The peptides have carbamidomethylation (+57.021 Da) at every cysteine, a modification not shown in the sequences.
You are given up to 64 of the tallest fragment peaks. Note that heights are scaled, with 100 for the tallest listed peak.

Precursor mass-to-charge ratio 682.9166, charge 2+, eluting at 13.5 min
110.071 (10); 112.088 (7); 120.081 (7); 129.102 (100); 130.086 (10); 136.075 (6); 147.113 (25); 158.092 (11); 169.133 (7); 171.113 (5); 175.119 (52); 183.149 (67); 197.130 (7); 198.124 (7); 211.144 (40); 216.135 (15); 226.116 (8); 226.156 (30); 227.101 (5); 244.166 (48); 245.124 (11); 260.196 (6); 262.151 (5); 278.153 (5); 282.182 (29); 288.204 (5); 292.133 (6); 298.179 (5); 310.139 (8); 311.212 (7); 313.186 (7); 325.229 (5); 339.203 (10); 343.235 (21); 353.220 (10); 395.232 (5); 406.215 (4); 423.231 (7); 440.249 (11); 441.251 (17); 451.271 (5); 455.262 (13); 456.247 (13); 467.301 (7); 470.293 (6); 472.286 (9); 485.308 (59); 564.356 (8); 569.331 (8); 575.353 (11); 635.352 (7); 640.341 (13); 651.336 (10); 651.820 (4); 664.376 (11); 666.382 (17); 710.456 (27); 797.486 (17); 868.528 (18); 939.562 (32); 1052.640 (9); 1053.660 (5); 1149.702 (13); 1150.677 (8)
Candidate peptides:
#1 SKPLAASPKPGALK	0.99
PTMs: none; Chemical formula: C62H109N17O17; Theoretical neutral mass: 1363.8187 Da; Precursor error: -0.1 ppm; Bond coverage: 9 of 13; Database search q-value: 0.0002; Protein match: Microtubule-associated protein 1B (Map1b, P14873); Protein's organism: Mus musculus; Neutral mass: 1363.819 Da; Order not shown by the fragments: S1-K2, P8-K9, P10-A12
Peak identities: 129.102 y1-H2O, 130.086 y1-NH3, 147.113 y1, 198.124 b2-H2O, 216.135 b2, 260.196 y2, 282.182 int PLA, 313.186 b3, 339.203 int PGAL, 353.220 int PLAA, 440.249 int PLAAS, 485.308 y5, 575.353 y12(2+), 710.456 y7, 797.486 y8, 868.528 y9, 939.562 y10, 1052.640 y11, 1149.702 y12

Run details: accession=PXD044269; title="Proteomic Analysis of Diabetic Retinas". Organism: Mus musculus. The proteins underwent trypsin digestion. The instrument was LTQ Orbitrap Velos, and the fragmentation method was HCD.